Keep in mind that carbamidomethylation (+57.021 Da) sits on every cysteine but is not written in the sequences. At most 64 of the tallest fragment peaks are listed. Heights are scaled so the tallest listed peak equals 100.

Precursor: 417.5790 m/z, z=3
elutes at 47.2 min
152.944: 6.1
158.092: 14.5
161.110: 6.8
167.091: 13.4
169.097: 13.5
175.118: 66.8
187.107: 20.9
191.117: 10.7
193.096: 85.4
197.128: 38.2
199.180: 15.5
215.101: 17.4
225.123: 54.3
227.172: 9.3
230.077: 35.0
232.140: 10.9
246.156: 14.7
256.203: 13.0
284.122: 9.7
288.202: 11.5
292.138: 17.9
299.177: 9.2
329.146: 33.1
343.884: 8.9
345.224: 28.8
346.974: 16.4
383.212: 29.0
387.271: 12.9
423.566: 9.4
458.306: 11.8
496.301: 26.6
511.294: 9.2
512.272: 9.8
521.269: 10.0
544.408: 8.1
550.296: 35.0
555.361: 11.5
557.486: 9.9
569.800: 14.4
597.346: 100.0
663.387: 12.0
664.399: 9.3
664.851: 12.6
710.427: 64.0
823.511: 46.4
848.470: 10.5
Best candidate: VNDVLLTLHAR [very high, 99%]
Chemical formula: C55H95N17O16
Calculated monoisotopic mass: 1249.7143 Da
Precursor mass error: +0.7 ppm
Matched intensity: 39%
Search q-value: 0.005
Precursor neutral mass: 1249.715 Da
Termini: one end was not made by the enzyme
Explained peaks: 175.118: y1; 246.156: y2; 383.212: y3; 496.301: y4; 597.346: y5; 299.177: y5^2; 710.427: y6; 823.511: y7; 329.146: b3; 158.092: y1-NH3

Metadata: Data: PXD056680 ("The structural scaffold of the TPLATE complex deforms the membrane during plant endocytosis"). The sample was prepared from Arabidopsis thaliana. Cleaved with trypsin.